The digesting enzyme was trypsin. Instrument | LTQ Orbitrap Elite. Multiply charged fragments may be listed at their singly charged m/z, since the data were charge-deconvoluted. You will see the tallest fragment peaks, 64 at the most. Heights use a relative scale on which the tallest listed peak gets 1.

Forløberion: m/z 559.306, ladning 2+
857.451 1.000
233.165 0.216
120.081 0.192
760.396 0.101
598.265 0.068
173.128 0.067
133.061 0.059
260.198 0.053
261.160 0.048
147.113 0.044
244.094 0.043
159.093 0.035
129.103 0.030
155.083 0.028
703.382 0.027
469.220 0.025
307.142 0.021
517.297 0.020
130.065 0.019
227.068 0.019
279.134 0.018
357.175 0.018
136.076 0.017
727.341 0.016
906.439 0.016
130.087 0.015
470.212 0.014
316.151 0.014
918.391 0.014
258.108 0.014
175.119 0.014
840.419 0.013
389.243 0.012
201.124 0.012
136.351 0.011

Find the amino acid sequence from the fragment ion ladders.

Precursor neutral mass is 1116.597 Da (m/z 559.306, charge state 2+).

Series: y; read from: C-terminus; start: water plus a proton (19.018):
y1 147.113: +128.095 = K
y2 260.198: +113.085 = L/I
y3 389.243: +129.045 = E
y4 517.297: +128.054 = Q
y5 703.382: +186.085 = W
y6 760.396: +57.014 = G
y7 857.451: +97.055 = P
Delta mass, final y ion to intact peptide (MH+): 260.15 = a gap consistent with F + L/I

Combined: (260.15 Da)PGWQELK. These steps give only the mass of each gap. Each L may be isoleucine.

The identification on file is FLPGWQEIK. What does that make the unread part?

260.15 Da is FL, whose residues add up to 260.152.
Calculated mass 1116.597 Da; observed 1116.597 Da.

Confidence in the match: secure
Peak assignments: 120.081 immonium F, 129.103 y1-H2O, 130.087 y1-NH3, 147.113 y1, 155.083 int(PG), 159.093 immonium W, 233.165 a2, 258.108 int(QE), 260.198 y2, 261.160 b2, 389.243 y3, 469.220 int(PGWQ), 517.297 y4, 598.265 int(PGWQE), 703.382 y5, 760.396 y6, 840.419 b7-H2O, 857.451 y7